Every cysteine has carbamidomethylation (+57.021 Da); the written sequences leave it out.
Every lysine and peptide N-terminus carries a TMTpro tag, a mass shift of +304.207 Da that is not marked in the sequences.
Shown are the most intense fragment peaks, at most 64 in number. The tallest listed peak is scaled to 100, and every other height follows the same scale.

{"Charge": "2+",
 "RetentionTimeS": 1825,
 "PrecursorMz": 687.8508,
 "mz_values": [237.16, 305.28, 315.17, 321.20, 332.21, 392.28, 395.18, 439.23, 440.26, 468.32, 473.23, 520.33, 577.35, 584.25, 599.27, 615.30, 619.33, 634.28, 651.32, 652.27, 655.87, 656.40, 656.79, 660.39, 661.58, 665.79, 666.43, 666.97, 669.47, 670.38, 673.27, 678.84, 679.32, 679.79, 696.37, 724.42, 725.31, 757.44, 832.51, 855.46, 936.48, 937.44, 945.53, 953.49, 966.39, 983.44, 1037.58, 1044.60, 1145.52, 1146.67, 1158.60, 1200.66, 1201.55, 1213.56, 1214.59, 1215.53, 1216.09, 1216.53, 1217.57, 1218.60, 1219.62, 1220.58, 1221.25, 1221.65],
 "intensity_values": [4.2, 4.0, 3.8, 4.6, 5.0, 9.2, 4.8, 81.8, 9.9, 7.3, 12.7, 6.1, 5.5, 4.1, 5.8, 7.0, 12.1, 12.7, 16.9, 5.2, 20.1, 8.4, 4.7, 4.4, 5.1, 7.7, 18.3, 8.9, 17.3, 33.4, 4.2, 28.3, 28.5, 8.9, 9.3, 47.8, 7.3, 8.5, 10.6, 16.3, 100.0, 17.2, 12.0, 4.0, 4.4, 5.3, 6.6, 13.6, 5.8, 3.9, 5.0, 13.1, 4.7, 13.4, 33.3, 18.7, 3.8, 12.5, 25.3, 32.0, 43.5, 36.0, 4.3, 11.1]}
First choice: SQGFPDTYR
Confidence in the match: near certain
Also possible: -
Modifications: only the fixed ones | Elemental formula: C55[13C]7H92N14[15N]2O19 | Share of listed intensity explained: 42%
Fragment matches: y3 (439.23); y5 (651.32); y7 (855.46); y8 (983.44); b1 (392.28); b2 (520.33); b3 (577.35); b4 (724.42); b6 (936.48); b7 (1037.58); b8 (1200.66); y2-NH3 (321.20); y5-NH3 (634.28); y8-NH3 (966.39); p-H2O++ (678.84); y3 iso1 (440.26); y5 iso1 (652.27); b4 iso1 (725.31); b6 iso1 (937.44); b8 iso1 (1201.55)

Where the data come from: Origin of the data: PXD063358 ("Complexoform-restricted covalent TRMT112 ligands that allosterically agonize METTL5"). Sample: Homo sapiens. Conditions of this sample: strain: Ramos; material: cells; extract: streptavidin enrichment of probe-labelled proteins (protein-directed ABPP); method: TMT multiplex, MS3, Orbitrap; multiplexed conditions: DMSO or competitors FWG-1A, FWG-1B, FWG-2A, FWG-2B (50 µM, 3 h) followed by alkyne probes FWG-3A, FWG-3B, FWG-4A, FWG-4B (10 µM, 1 h); fraction: 06. Digestion was done with trypsin. The peptide ions were fragmented by CID. Fragments were measured at unit resolution, so match them within 0.5 m/z.